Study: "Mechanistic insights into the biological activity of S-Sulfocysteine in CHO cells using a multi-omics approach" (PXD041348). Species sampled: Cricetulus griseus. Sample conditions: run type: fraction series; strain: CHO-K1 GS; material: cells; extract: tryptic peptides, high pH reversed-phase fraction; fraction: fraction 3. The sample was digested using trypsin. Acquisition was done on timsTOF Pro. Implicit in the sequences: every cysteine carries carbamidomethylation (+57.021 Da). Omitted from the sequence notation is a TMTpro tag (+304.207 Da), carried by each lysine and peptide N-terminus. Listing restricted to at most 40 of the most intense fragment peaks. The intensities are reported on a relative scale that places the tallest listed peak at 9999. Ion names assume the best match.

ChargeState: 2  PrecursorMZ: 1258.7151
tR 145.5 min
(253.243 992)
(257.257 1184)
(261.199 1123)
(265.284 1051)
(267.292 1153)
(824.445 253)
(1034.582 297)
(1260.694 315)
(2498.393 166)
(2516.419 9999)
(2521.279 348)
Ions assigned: 824.445 = b4, 1034.582 = b6 +PI, 1260.694 = b8 +PE, 2516.419 = parent
Best match: LENYPIPEPGPNDVLLK (60%)
Precursor neutral mass: 2515.416 Da